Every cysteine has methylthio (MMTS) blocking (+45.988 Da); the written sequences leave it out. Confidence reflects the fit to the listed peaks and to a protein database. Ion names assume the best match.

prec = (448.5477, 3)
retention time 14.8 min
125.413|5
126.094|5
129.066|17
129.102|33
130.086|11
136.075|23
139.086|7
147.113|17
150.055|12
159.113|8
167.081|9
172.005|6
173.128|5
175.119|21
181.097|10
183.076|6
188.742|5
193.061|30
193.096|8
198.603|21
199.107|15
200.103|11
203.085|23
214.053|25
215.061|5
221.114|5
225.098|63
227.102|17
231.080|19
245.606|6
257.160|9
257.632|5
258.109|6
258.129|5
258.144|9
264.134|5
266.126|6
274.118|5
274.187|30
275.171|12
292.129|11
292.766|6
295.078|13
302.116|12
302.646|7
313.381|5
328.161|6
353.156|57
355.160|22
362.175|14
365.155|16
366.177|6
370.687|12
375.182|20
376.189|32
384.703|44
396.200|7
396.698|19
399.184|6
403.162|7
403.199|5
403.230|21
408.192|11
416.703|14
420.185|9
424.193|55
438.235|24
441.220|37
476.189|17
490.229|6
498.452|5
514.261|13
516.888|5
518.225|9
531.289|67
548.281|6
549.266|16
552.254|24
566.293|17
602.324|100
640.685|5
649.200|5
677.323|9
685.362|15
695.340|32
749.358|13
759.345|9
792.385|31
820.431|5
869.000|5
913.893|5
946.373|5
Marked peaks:
- 129.10: y1-H2O
- 130.09: y1-NH3
- 136.08: imm. Y
- 147.11: y1
- 225.10: b2
- 257.16: y2-H2O
- 258.14: y2-NH3
- 275.17: y2
- 328.16: internal QAQ
- 353.16: b3
- 355.16: internal QPE
- 396.20: a4
- 396.70: y6++
- 420.19: internal QYQ
- 424.19: b4
- 438.24: y3
- 518.23: internal PEQY
- 548.28: y4-H2O
- 549.27: y4-NH3
- 552.25: b5
- 566.29: y4
- 677.32: y5-H2O
- 695.34: y5
- 792.39: y6
Likeliest peptide: SHQAQPEQYQK
ID confidence: 0.99
Elemental formula: C57H86N18O20
Calculated mass: 1342.6266 Da
Precursor error: -3.9 ppm
Explained intensity: 36%
Bond coverage: 9 of 10
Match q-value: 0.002
From protein: LysM domain-containing protein (AXG93_4448s1050, A0A176VD03)
Residues: 875-885
Organism: Marchantia polymorpha
Order taken from the database: S1-H2

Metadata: Derived from Marchantia polymorpha. Digestion of the proteins employed trypsin. MS2 spectra: HCD, acquired on Orbitrap Exploris 480.